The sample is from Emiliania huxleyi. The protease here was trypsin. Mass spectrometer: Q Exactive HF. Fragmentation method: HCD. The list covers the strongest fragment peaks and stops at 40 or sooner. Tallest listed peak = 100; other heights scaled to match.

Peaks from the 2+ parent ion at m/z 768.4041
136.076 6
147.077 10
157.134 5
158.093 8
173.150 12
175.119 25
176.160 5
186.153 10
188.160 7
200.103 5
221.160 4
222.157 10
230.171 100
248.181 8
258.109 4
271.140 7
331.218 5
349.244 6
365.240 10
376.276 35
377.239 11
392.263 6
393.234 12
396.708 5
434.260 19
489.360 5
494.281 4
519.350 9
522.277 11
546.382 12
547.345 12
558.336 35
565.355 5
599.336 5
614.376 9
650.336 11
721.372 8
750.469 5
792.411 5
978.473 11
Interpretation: (tmt)-YEQAAADAQALR
Probability correct: 99%
Lower-ranked matches: -
Elemental formula: C63[13C]4H107N18[15N]O22; Error: -0.4 ppm; Intensity explained: 53%; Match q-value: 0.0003; Precursor neutral mass: 1534.794 Da; Order not fixed by the main ion series: A6-D7, A8-L11
Fragment annotation: immonium Y 136.076 | y1-NH3 158.093 | y1 175.119 | cleaved tag 230.171 | AAD internal 258.109 | QAA internal 271.140 | a1 365.240 | b1 393.234 | a2 494.281 | b2 522.277 | y5 558.336 | b3 650.336 | b4 721.372 | b5 792.411 | b7 978.473